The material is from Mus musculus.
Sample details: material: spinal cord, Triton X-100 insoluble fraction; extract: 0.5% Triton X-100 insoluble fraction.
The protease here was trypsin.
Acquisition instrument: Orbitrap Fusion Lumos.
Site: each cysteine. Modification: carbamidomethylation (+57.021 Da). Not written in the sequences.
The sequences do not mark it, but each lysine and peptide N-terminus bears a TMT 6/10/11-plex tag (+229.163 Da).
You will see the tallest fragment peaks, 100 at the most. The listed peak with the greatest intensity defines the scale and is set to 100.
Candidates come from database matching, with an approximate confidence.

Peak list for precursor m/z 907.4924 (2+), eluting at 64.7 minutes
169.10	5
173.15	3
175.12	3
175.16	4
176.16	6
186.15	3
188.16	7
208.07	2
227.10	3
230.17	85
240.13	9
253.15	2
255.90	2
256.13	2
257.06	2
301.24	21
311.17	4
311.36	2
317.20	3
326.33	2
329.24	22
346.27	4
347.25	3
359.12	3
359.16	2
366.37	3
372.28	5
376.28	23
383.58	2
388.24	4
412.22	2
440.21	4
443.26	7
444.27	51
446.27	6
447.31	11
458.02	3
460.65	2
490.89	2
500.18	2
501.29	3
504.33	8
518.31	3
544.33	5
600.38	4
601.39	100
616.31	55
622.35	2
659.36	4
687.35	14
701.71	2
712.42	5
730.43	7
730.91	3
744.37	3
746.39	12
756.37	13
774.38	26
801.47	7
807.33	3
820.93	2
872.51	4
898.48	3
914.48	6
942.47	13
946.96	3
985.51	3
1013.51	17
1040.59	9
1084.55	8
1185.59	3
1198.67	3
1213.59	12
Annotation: [(376.28, "y1 +K"), (447.31, "y2 +A"), (504.33, "y3 +G"), (601.39, "y4 +P"), (730.43, "y5 +E"), (801.47, "y6 +A"), (872.51, "y7 +A"), (1040.59, "y9 +PA"), (1198.67, "y11 +AS"), (329.24, "b1 +V"), (444.27, "b2 +N[Deamidated]"), (501.29, "b3 +G"), (616.31, "b4 +D"), (687.35, "b5 +A"), (774.38, "b6 +S"), (942.47, "b8 +PA"), (1013.51, "b9 +A"), (1084.55, "b10 +A"), (1213.59, "b11 +E"), (712.42, "y5-H2O"), (756.37, "b6-H2O"), (301.24, "a1"), (659.36, "a5"), (746.39, "a6"), (914.48, "a8"), (985.51, "a9"), (1185.59, "a11"), (898.48, "precursor-H2O 2+"), (169.10, "PA internal"), (227.10, "EP internal"), (240.13, "PAA internal"), (256.13, "ASP internal"), (311.17, "PAAA internal"), (359.12, "N[Deamidated]GDA internal"), (440.21, "PAAAE internal"), (230.17, "intact tag")]
Top candidate: VN[Deamidated]GDASPAAAEPGAK
Conf.: confident, 99%
Other candidates: nothing close
Monoisotopic mass: 1812.9623 Da
Bond coverage: 13 of 14
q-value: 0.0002
Protein match: Myristoylated alanine-rich C-kinase substrate (Marcks, P26645)
Observed mass: 1812.970 Da
Order not shown by the fragments: P7-A8